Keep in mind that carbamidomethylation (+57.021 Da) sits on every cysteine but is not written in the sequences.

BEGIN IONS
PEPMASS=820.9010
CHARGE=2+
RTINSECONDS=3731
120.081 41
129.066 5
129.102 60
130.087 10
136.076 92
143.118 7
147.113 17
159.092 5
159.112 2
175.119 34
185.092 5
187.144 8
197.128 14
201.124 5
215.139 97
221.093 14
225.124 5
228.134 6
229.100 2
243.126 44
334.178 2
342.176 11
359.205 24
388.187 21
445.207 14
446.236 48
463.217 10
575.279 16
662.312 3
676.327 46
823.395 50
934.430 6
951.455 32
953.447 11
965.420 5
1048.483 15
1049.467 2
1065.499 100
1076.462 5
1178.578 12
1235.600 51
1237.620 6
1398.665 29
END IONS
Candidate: EIYGINQFTESPSR
Confidence: very high
PTMs: none
Chemical formula: C72H109N19O25
Calculated monoisotopic mass: 1639.7842 Da
Precursor error: +2.0 ppm
Matched intensity: 77%
Protein: Calcium-transporting ATPase 1 (ACA1, Q37145)
Observed mass: 1639.787 Da
Order not shown by the fragments: E1-I2, P12-S13
Peak labels: y9 1065.499 | a2 215.139 | immonium Y 136.076 | y11 1235.600 | y7 823.395 | y4 446.236 | y6 676.327 | immonium F 120.081 | y1 175.119 | y8 951.455 | y12 1398.665 | y3 359.205 | b3-H2O 388.187 | y5 575.279 | YG internal 221.093 | b4-H2O 445.207 | y10 1178.578 | y3-NH3 342.176 | b4 463.217 | y8-NH3 934.430 | IN internal 228.134 | SP internal 185.092 | b2-H2O 225.124 | IYG internal 334.178

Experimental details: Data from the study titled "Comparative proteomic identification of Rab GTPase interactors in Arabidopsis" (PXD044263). The sample derives from Arabidopsis thaliana. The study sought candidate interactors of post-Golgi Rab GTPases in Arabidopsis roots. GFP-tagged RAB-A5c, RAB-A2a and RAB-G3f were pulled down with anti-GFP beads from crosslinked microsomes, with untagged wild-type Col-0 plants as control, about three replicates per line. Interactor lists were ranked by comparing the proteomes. Sample conditions: strain: Col-0; material: roots; treatment: naphthyl acetic acid; dose: 5 µM; time: 3 days after treatment (17 days growth); medium: 0.3x Murashige and Skoog, 1% sucrose, liquid; extract: anti-GFP co-immunoprecipitation of crosslinked microsomes. Digested with trypsin. The mass spectrometer was Q Exactive.